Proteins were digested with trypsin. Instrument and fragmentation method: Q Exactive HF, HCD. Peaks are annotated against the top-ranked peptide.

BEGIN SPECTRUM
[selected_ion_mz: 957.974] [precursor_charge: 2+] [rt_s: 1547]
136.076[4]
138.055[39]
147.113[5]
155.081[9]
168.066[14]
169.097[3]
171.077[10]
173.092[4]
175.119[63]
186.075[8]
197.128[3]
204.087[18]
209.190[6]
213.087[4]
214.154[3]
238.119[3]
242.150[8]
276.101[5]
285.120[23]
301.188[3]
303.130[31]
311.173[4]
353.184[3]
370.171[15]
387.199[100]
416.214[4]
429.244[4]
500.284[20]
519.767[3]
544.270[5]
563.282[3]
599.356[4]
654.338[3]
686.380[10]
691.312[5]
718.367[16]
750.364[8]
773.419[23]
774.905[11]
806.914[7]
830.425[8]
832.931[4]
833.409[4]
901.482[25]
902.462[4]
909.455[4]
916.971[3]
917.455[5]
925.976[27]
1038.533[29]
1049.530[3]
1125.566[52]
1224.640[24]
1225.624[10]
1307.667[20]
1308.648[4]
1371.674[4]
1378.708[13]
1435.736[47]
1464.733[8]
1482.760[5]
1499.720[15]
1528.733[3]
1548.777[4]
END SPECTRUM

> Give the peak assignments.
{"387.199": "y3", "175.119": "y1", "1125.566": "y10", "1435.736": "y14-CH4SO", "303.130": "b3", "1038.533": "y9", "925.976": "precursor-CH4SO²⁺", "901.482": "y8", "1224.640": "y11", "773.419": "y7", "285.120": "b3-H2O", "500.284": "y4", "1307.667": "y12-CH4SO", "718.367": "y14-CH4SO²⁺", "1499.720": "y14", "370.171": "y3-NH3", "1378.708": "y13-CH4SO", "774.905": "y15-CH4SO²⁺", "686.380": "y6", "750.364": "y14²⁺", "242.150": "int. QI", "806.914": "y15²⁺", "276.101": "int. GAM(+15.99)", "544.270": "b6", "691.312": "b7", "599.356": "y5", "416.214": "b4", "1371.674": "y12", "213.087": "int. PD", "519.767": "y9²⁺", "563.282": "y10²⁺", "1528.733": "b15", "214.154": "int. QI-CO"}

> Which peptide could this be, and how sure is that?
SSQIGAM(+15.99)VSHQSSVIPDR, probability 99%

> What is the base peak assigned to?
You are looking at y3 at m/z 387.199, which corresponds to the last 3 residues (PDR), charge 1+.

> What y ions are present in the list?
y1, y3, y4, y5, y6, y7, y8, y9, y10, y11, y12, y14 and y15.